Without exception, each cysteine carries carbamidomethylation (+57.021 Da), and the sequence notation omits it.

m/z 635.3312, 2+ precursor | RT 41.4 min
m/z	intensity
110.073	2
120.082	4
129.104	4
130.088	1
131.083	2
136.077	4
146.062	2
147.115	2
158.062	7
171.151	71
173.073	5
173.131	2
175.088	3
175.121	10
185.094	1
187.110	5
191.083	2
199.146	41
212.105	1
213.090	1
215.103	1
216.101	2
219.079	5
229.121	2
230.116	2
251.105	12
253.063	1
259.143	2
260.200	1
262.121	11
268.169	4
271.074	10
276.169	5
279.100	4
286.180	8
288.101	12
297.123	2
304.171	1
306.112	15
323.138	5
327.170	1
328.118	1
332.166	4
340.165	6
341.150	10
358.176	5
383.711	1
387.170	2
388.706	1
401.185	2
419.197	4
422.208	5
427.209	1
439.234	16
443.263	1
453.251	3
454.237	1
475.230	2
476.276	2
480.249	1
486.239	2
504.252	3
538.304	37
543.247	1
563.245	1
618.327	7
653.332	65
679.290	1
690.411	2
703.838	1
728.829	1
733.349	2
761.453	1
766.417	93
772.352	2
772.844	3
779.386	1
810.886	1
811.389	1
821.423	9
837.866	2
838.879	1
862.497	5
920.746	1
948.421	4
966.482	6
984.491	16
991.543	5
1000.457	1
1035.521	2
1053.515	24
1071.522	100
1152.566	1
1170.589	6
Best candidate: [Acetyl]-RSFAIDYVEK
Assignment confidence: weak
Measured neutral mass: 1268.648 Da
Interpreted peaks: 120.082 is imm(F); 129.104 is y1-H2O; 130.088 is y1-NH3; 136.077 is imm(Y); 147.115 is y1; 358.176 is b6-NH3++; 486.239 is b4-H2O; 504.252 is b4; 966.482 is y8-H2O; 984.491 is y8; 1053.515 is y9-H2O; 1071.522 is y9

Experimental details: The specimen is from Homo sapiens. The spectra were recorded with HCD fragmentation.